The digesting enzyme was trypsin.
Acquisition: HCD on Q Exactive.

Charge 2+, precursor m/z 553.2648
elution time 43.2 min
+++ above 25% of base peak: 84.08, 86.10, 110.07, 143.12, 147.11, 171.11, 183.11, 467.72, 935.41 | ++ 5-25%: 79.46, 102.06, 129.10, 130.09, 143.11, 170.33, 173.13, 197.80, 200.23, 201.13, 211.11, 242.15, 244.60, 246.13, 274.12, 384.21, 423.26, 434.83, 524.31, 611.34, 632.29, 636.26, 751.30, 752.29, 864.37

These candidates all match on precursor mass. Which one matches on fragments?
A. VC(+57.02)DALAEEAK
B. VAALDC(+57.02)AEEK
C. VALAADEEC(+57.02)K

Answer: B

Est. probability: 0.99
Fragment assignments: {"immonium K-NH3": 84.08, "immonium L/I": 86.10, "immonium E": 102.06, "y1-H2O": 129.10, "y1-NH3": 130.09, "a2": 143.12, "y1": 147.11, "b2": 171.11, "b3": 242.15, "y5": 636.26, "y6": 751.30, "y7": 864.37, "y8": 935.41}